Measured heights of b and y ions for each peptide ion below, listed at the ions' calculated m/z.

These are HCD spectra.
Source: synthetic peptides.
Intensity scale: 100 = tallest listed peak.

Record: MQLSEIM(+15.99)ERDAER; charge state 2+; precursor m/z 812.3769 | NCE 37
175.119 87 y1
260.106 100 b2
373.190 21 b3
375.199 74 y3
490.226 19 y4
589.265 5 b5
646.327 14 y5

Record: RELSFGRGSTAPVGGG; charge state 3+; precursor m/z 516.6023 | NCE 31
133.061 18 y2
190.082 20 y3
286.151 1 b2
289.151 1 y4
386.203 7 y5
399.235 1 b3
423.733 1 b7^2
452.243 1 b8^2
457.241 1 y6
486.267 1 b4
495.759 1 b9^2
546.283 7 b10^2
581.802 100 b11^2
630.328 6 b12^2
679.862 70 b13^2
708.373 39 b14^2
736.884 2 b15^2

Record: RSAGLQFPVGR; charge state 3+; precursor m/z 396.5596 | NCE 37
158.092 6 b3^2
175.119 20 y1
214.634 16 y4^2
232.140 13 y2
243.145 1 b5^2
244.140 1 b2
315.178 4 b3
331.209 25 y3
372.199 73 b4
428.262 100 y4
485.283 51 b5
575.330 24 y5
613.342 37 b6
703.389 1 y6
760.410 1 b7

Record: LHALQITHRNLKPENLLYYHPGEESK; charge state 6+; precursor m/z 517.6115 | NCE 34
147.113 23 y1
234.145 27 y2
251.150 69 b2
322.187 43 b3
323.656 24 y6^2
363.187 7 y3
392.185 22 y7^2
435.271 15 b4
473.717 9 y8^2
492.230 4 y4
549.251 20 y5
551.318 6 b14^3
555.249 34 y9^2
563.330 15 b5
589.332 16 b15^3
592.836 4 b10^2
611.791 16 y10^2
627.027 6 b16^3
646.304 100 y6
668.333 7 y11^2
713.425 4 b12^2
725.354 3 y12^2
783.363 14 y7
826.473 4 b14^2
838.402 4 y14^2
946.427 9 y8
1109.490 5 y9

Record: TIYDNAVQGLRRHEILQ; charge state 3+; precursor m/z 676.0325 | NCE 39
147.076 23 y1
215.139 29 b2
260.160 13 y2
373.245 1 y3
502.287 1 y4
532.820 1 y8^2
561.331 5 y9^2
616.325 2 b11^2
625.360 5 y10^2
639.346 8 y5
674.894 9 y11^2
710.413 10 y12^2
762.905 3 b13^2
767.434 66 y13^2
795.447 6 y6
824.948 38 y14^2
827.426 1 b14^2
883.968 5 b15^2
906.479 100 y15^2
963.021 2 y16^2